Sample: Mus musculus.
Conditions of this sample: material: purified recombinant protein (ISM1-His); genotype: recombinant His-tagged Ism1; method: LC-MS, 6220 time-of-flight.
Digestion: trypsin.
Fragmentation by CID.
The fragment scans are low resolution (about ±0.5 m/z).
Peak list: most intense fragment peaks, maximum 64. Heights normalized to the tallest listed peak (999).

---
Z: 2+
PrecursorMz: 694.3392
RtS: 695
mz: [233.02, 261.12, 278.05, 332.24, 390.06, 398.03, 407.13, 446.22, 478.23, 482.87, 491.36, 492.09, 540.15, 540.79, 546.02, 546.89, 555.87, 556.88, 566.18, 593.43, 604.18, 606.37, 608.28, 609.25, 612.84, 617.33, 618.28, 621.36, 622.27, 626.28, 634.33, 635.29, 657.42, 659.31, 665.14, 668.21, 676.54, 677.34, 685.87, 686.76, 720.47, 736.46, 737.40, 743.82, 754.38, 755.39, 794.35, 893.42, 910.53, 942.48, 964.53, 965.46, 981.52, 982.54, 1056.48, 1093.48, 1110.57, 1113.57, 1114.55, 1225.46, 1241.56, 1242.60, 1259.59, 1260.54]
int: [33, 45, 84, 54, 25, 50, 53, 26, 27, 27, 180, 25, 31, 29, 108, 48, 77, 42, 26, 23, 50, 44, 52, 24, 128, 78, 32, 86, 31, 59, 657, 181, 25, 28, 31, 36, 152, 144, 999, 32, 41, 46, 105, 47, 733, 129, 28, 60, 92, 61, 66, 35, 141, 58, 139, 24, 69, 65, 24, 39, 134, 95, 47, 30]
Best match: YNEARPPNNGQK (99%)
Modified residues: none; Monoisotopic mass: 1386.6640 Da; Mass error: -0.1 ppm; Explained intensity: 62%; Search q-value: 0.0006
Interpreted peaks:
y3 332.24
y4 446.22
y6 657.42
y7 754.38
y8 910.53
y9 981.52
y9++ 491.36
y10 1110.57
y10++ 555.87
y11++ 612.84
b2 278.05
b3 407.13
b4 478.23
b5 634.33
b8 942.48
b9 1056.48
b10 1113.57
b11 1241.56
b11++ 621.36
y7-NH3 737.40
y8-NH3 893.42
y9-NH3 964.53
y10-NH3 1093.48
b2-NH3 261.12
b3-NH3 390.06
b5-NH3 617.33
a5 606.37
b5-NH3 13C 618.28
b5 13C 635.29
y7 13C 755.39
y9-NH3 13C 965.46
y9 13C 982.54
b10 13C 1114.55
b11 13C 1242.60